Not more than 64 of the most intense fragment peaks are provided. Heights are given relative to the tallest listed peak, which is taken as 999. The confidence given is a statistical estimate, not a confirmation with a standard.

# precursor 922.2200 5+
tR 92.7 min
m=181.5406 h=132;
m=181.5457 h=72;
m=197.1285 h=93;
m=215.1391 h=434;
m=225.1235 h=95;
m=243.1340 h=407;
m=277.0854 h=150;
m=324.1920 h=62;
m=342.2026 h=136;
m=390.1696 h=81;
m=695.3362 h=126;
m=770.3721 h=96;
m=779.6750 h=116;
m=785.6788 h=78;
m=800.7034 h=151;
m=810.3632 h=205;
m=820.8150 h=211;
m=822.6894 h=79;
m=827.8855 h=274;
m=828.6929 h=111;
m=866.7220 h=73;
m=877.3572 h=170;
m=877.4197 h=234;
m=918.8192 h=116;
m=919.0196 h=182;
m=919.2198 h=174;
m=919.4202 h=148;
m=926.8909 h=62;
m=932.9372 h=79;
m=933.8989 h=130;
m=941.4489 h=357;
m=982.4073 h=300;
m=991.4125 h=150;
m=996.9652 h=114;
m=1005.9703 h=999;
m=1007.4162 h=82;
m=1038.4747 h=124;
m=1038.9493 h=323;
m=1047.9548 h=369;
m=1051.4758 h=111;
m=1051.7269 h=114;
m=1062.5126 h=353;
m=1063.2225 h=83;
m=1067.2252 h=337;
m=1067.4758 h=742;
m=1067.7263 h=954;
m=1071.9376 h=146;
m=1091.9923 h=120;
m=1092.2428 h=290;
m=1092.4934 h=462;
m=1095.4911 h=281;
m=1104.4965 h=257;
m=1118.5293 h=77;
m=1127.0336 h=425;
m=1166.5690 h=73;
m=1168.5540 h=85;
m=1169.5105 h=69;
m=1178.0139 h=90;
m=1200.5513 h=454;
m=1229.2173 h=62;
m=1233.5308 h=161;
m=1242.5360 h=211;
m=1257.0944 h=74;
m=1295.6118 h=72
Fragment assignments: 695.3362: y(6); 810.3632: y(7) +D; 1038.4747: y(9) +DI; 1166.5690: y(10) +K; 1295.6118: y(11) +E; 770.3721: y(13)²⁺ +ML; 827.8855: y(14)²⁺ +D; 877.4197: y(15)²⁺ +V; 941.4489: y(16)²⁺ +Q; 1005.9703: y(17)²⁺ +E; 1062.5126: y(18)²⁺ +I; 1127.0336: y(19)²⁺ +E; 1200.5513: y(20)²⁺ +M[Oxidation]; 800.7034: y(20)³⁺; 1257.0944: y(21)²⁺ +L; 243.1340: b(2) +EI; 342.2026: b(3) +V; 933.8989: b(16)²⁺; 991.4125: b(17)²⁺ +D; 1047.9548: b(18)²⁺ +L; 1104.4965: b(19)²⁺ +L; 1178.0139: b(20)²⁺ +M[Oxidation]; 785.6788: b(20)³⁺; 1242.5360: b(21)²⁺ +E; 828.6929: b(21)³⁺; 932.9372: y(16)-NH3²⁺; 996.9652: y(17)-H2O²⁺; 1118.5293: y(19)-NH3²⁺; 1168.5540: y(20)-CH4SO²⁺; 225.1235: b(2)-H2O; 324.1920: b(3)-H2O; 982.4073: b(17)-H2O²⁺; 1038.9493: b(18)-H2O²⁺; 1095.4911: b(19)-H2O²⁺; 1169.5105: b(20)-NH3²⁺; 1233.5308: b(21)-H2O²⁺; 215.1391: a(2); 918.8192: precursor-NH3⁵⁺; 197.1285: internal VP; 277.0854: internal M[Oxidation]E; 390.1696: internal LM[Oxidation]E; 919.0196: precursor-NH3⁵⁺ iso1; 919.2198: precursor-NH3⁵⁺ iso2; 919.4202: precursor-NH3⁵⁺ iso3
Best hit: EIVPYNMAHNAEHEAC[Carbamidomethyl]DLLM[Oxidation]EIEQVDMLEKDIDENAYAK (90%)
Elemental formula: C196H304N50O70S4; Calculated mass: 4606.0648 Da; Precursor error: -0.3 ppm; Backbone bonds with an ion: 18 of 38; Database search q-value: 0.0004; Source protein: 26S proteasome non-ATPase regulatory subunit 2 (PSMD2, Q13200); Location: 190-228; Species: Homo sapiens; Order taken from the database: E1-I2, P4-C16, M27-L28, D31-I32, E34-K39

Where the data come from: This one is from Homo sapiens. Recorded for this sample: strain: HCT116; material: cells; genotype: RPN11 biotin-TEV tagged knock-in; treatment: in situ SDA UV crosslinking. Enzyme used for proteolysis: trypsin. The spectra were recorded on Orbitrap Eclipse.